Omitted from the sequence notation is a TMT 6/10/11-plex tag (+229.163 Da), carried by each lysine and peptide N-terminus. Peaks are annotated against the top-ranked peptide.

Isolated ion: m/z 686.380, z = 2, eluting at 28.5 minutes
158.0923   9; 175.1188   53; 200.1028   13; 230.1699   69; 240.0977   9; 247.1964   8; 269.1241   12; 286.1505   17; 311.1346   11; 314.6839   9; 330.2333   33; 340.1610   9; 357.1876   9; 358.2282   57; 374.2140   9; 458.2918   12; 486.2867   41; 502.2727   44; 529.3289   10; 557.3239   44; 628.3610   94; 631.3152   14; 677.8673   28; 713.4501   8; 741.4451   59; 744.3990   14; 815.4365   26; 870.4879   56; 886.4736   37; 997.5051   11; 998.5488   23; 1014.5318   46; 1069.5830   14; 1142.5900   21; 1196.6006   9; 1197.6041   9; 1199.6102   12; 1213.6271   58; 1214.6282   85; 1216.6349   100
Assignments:
mz,ion
175.1188,y1
374.2140,y3
502.2727,y4
631.3152,y5
744.3990,y6
815.4365,y7
886.4736,y8
1014.5318,y9
358.2282,b1
486.2867,b2
557.3239,b3
628.3610,b4
741.4451,b5
870.4879,b6
998.5488,b7
1069.5830,b8
158.0923,y1-NH3
286.1505,y2-NH3
357.1876,y3-NH3
997.5051,y9-NH3
330.2333,a1
458.2918,a2
529.3289,a3
713.4501,a5
677.8673,precursor-NH3 2+
200.1028,internal QA
230.1699,cleaved tag
Peptide call: QQAAIEQAQR (firm)
Monoisotopic mass: 1370.7469 Da
Intensity explained: 71%
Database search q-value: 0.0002
Neutral mass: 1370.745 Da

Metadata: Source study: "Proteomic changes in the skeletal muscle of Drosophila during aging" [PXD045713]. The sample was taken from Drosophila melanogaster. Sample details: run type: fraction series; strain: w1118; material: thorax (skeletal muscle), male; mixed conditions: age 1 week and 8 weeks; fraction: 1. The digest was prepared with trypsin. Acquisition details: instrument Orbitrap Fusion, fragmentation HCD.